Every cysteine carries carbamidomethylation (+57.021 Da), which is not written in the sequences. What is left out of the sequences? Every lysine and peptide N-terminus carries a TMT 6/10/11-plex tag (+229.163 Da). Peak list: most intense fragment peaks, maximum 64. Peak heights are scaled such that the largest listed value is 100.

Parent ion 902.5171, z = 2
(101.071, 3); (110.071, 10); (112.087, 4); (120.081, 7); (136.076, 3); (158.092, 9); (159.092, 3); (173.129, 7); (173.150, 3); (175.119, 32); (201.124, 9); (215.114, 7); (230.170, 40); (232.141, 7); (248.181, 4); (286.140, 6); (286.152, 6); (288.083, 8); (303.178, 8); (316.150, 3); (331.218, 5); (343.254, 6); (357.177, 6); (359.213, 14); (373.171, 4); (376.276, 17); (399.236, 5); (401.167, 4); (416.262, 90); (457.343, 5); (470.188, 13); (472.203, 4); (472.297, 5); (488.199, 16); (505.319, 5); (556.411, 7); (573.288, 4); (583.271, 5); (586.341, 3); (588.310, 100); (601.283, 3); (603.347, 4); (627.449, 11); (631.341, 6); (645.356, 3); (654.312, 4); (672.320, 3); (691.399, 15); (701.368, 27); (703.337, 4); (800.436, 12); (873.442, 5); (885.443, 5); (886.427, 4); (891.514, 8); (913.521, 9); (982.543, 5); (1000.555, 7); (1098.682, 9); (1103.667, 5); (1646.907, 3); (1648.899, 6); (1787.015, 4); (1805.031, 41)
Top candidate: ELNDVISIWEK
Match confidence: near certain, 99%
Modified residues: only the fixed ones
Monoisotopic mass: 1803.0184 Da
Precursor error: +0.7 ppm
Explained intensity: 26%
Protein match: Golgin subfamily A member 4 (GOLGA4, Q13439)
Location: 1039-1049
Species: Homo sapiens
Order taken from the database: none
Identified fragments: 159.092: immonium W; 230.170: cleaved tag; 331.218: a1; 359.213: b1; 376.276: y1; 472.297: b2; 505.319: y2; 586.341: b3; 691.399: y3; 701.368: b4; 800.436: b5; 891.514: y5; 913.521: b6; 982.543: b7-H2O; 1000.555: b7; 1103.667: y7

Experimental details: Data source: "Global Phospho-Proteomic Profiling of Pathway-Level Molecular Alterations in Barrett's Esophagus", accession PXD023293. organism=Homo sapiens. Sample conditions: material: esophageal biopsy; multiplexed: Barrett's esophagus, paired adjacent normal and non-Barrett's control biopsies. The sample was digested using trypsin. The instrument in this experiment was Q Exactive HF-X. Note that fragments of known charge are reported as if singly charged.